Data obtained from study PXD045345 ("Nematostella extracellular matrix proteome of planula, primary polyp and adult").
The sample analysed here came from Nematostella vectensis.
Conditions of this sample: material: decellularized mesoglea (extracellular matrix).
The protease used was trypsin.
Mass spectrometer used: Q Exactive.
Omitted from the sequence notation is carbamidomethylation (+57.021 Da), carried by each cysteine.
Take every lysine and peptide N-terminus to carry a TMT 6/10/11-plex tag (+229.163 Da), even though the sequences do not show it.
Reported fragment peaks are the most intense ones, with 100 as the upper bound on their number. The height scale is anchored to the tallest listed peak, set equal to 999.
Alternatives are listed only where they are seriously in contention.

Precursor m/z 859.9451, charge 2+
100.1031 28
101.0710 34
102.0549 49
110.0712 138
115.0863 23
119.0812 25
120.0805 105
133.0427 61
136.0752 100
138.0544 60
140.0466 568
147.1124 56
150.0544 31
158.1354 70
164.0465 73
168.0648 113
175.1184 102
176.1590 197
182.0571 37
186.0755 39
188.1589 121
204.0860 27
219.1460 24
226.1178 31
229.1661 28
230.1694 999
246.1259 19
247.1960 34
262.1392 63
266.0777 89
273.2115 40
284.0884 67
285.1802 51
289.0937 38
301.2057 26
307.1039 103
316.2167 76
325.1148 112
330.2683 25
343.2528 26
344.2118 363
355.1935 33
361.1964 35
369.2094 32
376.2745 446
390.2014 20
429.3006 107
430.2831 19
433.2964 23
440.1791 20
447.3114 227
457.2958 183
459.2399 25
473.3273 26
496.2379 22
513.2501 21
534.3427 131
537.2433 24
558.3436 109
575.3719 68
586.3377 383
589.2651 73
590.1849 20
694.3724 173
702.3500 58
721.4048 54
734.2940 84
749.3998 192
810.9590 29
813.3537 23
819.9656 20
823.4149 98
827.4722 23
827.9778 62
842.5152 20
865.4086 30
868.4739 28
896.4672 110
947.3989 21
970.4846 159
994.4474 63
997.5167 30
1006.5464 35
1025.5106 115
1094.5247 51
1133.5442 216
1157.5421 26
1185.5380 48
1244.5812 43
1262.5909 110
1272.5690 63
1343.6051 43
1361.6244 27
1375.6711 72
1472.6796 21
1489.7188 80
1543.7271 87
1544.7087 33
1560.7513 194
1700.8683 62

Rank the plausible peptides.
NLEYFECSAK
Confidence: near certain

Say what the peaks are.
230.1694 cleaved tag | 376.2745 y1 | 586.3377 b3 | 344.2118 b1 | 447.3114 y2 | 1133.5442 y7 | 749.3998 b4 | 457.2958 b2 | 694.3724 y4 | 970.4846 y6 | 534.3427 y3 | 1025.5106 b6 | 1262.5909 y8 | 896.4672 b5 | 558.3436 a3 | 429.3006 a2 | 120.0805 F immonium | 136.0752 Y immonium | 823.4149 y5 | 316.2167 a1 | 1375.6711 y9 | 1272.5690 b8 | 133.0427 C(cam) immonium | 721.4048 a4 | 102.0549 E immonium | 1185.5380 b7 | 1343.6051 b9 | 1244.5812 y8-H2O | 997.5167 a6 | 868.4739 a5 | 1157.5421 a7 | 440.1791 internal EYF | 430.2831 y2-NH3

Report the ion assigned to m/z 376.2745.
The peak at m/z 376.2745 belongs to y1, i.e. the last residue (K), charge 1+.

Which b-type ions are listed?
b1, b2, b3, b4, b5, b6, b7, b8 and b9.